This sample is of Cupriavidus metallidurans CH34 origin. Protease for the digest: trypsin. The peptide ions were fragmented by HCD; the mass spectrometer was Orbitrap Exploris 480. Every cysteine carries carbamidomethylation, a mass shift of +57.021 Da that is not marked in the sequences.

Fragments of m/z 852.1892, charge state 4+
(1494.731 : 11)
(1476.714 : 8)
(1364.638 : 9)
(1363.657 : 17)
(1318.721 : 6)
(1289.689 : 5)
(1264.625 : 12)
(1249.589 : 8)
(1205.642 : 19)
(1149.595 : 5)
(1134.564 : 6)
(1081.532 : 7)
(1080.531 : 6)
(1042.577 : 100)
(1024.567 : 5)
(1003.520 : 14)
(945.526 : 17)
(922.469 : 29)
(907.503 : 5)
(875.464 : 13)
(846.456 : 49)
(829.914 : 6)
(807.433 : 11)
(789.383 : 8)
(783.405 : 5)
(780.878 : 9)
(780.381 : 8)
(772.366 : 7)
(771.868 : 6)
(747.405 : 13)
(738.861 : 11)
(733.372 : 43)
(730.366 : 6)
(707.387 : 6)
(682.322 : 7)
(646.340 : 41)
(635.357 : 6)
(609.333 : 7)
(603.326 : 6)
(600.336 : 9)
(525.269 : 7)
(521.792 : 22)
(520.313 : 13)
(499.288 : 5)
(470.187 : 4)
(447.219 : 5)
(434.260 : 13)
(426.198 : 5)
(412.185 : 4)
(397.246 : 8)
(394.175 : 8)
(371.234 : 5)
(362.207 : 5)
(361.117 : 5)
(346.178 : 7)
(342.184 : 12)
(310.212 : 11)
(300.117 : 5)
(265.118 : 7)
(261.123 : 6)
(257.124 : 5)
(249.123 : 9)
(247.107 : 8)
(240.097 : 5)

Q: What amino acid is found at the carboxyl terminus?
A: K, that is, lysine.

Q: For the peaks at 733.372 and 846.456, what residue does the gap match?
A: The observed gap, 113.084, agrees with the residue mass of leucine or isoleucine (L/I), 113.084.

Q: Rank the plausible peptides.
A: KIEQTFQQMDNITVYTFLYPVLSPDSTVK - 99%

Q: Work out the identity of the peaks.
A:
247.107 internal-YT-H2O
249.123 internal-TF
257.124 internal-QQ
261.123 internal-YP
265.118 internal-YT
300.117 internal-SPD
310.212 internal-PVL
361.117 internal-MDN
362.207 internal-TFL
371.234 b3
394.175 internal-YTF-H2O
397.246 internal-PVLS
412.185 internal-YTF
434.260 y4
499.288 b4
521.792 y10++
525.269 internal-YTFL
600.336 b5
603.326 y11++
646.340 y6
682.322 b11++
733.372 y7
738.861 b12++
747.405 b6
780.381 b13-H2O++
780.878 b13-NH3++
789.383 b13++
829.914 b14-H2O++
846.456 y8
875.464 b7
945.526 y9
1003.520 b8
1024.567 y10-H2O
1042.577 y10
1134.564 b9
1205.642 y11
1249.589 b10
1318.721 y12
1476.714 b12

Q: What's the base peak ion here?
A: The peak at m/z 1042.577 is the ion y10, which here means the last 10 residues (PVLSPDSTVK), charge 1+.

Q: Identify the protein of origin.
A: Thiol:disulfide interchange protein (dsbC, Q1LIG4), residues 146 to 174.

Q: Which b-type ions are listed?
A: b3, b4, b5, b6, b7, b8, b9, b10, b11, b12 and b13.

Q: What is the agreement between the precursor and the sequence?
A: Compared with the calculated m/z (852.1876), the error amounts to +1.8 ppm.